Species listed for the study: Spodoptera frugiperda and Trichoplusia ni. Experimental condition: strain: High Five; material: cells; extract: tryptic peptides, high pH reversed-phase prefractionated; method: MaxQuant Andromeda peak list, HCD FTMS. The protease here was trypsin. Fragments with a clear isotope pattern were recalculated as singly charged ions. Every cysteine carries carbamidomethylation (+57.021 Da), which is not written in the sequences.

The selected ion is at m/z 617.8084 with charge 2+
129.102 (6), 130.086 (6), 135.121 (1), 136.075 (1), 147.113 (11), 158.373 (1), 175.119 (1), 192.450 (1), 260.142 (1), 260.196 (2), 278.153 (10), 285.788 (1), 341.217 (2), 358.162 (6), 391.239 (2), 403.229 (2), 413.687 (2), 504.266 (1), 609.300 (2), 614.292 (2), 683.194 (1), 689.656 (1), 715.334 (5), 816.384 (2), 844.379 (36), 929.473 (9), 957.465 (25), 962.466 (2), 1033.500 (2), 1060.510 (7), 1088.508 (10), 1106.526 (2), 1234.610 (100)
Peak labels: parent (1234.610), b7 (844.379), b8 (957.465), y1 (147.113), y2 (278.153), b9 (1088.508), a8 (929.473), a9 (1060.510), y1-NH3 (130.086), y1-H2O (129.102), b6 (715.334), parent-NH3^2+ (609.300), b5 (614.292), y3 (391.239), a7 (816.384), b7-H2O^2+ (413.687), y2-H2O (260.142)
Peptide matches: {"NRDVETELMK": "very strong, 99%"}
Elemental formula: C50H87N15O19S
Theoretical neutral mass: 1233.6023 Da
Bonds covered: 5 of 9
Source protein: NADH dehydrogenase [ubiquinone] 1 alpha subcomplex subunit 13 (LOC113493846, A0A7E5VHF0)
Species: Trichoplusia ni
Measured neutral mass: 1233.602 Da